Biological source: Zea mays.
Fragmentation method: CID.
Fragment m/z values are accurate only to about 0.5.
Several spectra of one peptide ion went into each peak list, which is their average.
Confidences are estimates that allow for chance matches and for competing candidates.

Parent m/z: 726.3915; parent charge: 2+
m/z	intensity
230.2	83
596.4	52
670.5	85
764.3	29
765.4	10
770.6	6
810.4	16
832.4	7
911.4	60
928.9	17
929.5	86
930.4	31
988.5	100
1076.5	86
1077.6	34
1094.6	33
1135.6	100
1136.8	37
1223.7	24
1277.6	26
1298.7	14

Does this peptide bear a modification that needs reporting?
Yes. Mods: a TMT 6/10/11-plex tag on the N-terminus, carbamidomethylation on C3 and a TMT 6/10/11-plex tag on K8.

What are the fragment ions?
  670.5 y3
  988.5 y6
  1135.6 y7
  929.5 b6
  1076.5 b7
  810.4 y5-H2O
  764.3 b5-H2O
  596.4 a3
  765.4 b5-H2O isotope
  930.4 b6 isotope
  1077.6 b7 isotope
  1136.8 y7 isotope

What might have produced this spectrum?
[TMT6plex]-SFC[Carbamidomethyl]ASFFK[TMT6plex], very strong

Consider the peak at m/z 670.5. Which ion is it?
That peak, m/z 670.5, is y3: the last 3 residues (FFK), charge 1+.

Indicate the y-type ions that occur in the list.
y3, y6 and y7.